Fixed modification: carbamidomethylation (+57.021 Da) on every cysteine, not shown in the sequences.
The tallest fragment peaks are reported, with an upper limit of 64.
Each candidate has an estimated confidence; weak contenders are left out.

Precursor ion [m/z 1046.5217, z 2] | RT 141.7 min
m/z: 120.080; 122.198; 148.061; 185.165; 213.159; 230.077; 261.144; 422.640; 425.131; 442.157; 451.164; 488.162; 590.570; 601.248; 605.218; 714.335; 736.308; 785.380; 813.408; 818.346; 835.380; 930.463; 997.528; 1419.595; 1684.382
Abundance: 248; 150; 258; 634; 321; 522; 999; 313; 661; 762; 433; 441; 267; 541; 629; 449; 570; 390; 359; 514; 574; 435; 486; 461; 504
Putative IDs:
1. DNETYLVLNEEDILAVIE (0.90)
Modifications: none; Elemental formula: C92H146N20O35; Calculated monoisotopic mass: 2091.0259 Da; Error: +1.4 ppm; Intensity explained: 56%; Bond coverage: 5 of 17; Neutral mass: 2091.029 Da; Order not shown by the fragments: D1-N2, E3-L6, L8-V16
Identified fragments:
- 148.06: y1
- 185.17: internal-LV-CO
- 213.16: internal-LV
- 230.08: b2
- 261.14: y2
- 442.16: b4-H2O
- 488.16: internal-NEED
- 605.22: b5-H2O
- 736.31: b6
- 818.35: b7-NH3
- 835.38: b7
- 930.46: b8-H2O

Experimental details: Sample source (organism): Staphylococcus aureus. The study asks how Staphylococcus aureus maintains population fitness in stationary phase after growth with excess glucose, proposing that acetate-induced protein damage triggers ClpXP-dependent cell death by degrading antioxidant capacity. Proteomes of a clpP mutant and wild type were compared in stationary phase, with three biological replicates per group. Digestion was done with trypsin. Data acquired on Orbitrap Fusion Lumos.